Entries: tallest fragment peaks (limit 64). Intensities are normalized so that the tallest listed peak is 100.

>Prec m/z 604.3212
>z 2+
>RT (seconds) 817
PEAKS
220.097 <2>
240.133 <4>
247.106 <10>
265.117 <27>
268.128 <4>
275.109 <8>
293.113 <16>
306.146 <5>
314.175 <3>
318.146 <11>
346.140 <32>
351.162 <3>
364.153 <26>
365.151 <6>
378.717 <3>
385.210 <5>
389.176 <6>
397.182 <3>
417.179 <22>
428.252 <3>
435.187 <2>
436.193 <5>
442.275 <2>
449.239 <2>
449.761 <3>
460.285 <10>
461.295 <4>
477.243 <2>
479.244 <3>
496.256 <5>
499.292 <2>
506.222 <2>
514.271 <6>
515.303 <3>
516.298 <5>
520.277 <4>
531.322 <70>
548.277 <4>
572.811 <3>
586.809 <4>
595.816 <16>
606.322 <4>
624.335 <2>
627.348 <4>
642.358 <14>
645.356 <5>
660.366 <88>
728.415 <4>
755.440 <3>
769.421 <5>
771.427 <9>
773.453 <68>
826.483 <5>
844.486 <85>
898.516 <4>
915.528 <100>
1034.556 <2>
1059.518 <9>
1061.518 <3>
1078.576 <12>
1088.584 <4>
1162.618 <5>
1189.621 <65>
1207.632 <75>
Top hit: EYAALEAK(+57.02)QK
Estimated probability: 70%
Neutral mass: 1206.628 Da
Peaks accounted for: 460.285 y(3) | 531.322 y(4) | 660.366 y(5) | 773.453 y(6) | 844.486 y(7) | 915.528 y(8) | 1078.576 y(9) | 293.113 b(2) | 364.153 b(3) | 435.187 b(4) | 548.277 b(5) | 1061.518 b(9) | 442.275 y(3)-H2O | 642.358 y(5)-H2O | 755.440 y(6)-H2O | 378.717 y(6)-NH3(2+) | 826.483 y(7)-H2O | 898.516 y(8)-NH3 | 449.761 y(8)-NH3(2+) | 346.140 b(3)-H2O | 417.179 b(4)-H2O | 265.117 a(2) | 520.277 a(5) | 595.816 parent-NH3(2+) | 1207.632 parent | 306.146 internal-YAA | 385.210 internal-AALE

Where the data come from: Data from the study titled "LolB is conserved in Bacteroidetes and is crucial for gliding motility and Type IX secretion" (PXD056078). Species: Flavobacterium johnsoniae. The enzyme used for digestion was trypsin. The mass spectrometer used for acquisition was timsTOF Pro.